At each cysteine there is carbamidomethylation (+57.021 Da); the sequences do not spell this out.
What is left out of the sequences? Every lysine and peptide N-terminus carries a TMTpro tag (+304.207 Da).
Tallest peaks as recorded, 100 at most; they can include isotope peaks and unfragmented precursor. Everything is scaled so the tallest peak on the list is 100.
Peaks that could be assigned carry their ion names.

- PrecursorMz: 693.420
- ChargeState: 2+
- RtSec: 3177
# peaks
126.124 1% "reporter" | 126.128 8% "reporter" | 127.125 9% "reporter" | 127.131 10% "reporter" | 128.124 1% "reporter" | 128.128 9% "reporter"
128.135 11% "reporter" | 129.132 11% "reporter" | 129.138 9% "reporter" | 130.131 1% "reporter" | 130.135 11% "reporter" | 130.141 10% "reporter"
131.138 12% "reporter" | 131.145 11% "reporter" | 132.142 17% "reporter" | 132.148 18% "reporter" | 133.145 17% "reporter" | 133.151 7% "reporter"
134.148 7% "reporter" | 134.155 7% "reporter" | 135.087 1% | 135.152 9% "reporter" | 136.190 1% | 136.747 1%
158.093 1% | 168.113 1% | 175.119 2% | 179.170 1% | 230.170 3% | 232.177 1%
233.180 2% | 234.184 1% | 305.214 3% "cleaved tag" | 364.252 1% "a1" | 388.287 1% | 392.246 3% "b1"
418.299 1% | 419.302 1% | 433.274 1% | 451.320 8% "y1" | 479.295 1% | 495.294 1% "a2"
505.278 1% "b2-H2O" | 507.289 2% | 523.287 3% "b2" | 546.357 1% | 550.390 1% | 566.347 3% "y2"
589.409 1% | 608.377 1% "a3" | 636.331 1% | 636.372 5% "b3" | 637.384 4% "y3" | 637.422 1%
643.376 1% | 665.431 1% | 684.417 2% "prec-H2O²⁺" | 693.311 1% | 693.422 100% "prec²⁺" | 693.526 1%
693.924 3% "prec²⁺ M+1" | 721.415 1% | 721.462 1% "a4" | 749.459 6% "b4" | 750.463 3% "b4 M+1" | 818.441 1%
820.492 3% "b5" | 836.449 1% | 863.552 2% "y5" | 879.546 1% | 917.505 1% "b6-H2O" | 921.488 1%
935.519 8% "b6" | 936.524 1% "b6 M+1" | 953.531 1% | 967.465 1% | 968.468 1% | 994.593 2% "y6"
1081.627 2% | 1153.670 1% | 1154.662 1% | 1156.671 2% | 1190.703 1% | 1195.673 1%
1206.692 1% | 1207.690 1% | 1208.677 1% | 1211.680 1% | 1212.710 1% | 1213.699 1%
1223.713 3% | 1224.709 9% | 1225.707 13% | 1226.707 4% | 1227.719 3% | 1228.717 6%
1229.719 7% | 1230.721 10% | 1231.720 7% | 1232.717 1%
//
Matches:
#1 SMLLADK (98%)
Chemical formula: C49[13C]14H110N10[15N]4O17S; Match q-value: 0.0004; Observed mass: 1384.825 Da; Order not shown by the fragments: none

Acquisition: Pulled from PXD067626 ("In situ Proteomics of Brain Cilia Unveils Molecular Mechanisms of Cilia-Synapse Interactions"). The sample is from Mus musculus. Streptavidin bead enrichment of biotinylated proteins, on-bead trypsin digestion, TMTpro labelling, pooling, high-pH reversed-phase fractionation (6 or 12 fractions); nanoLC on Accucore C18 with FAIMS on Orbitrap Exploris 480 or Ascend, HCD MS2. Recorded for this sample: extract: streptavidin-enriched biotinylated proteins; fraction: fraction 8. The digesting enzyme was trypsin. Spectra were acquired by HCD fragmentation.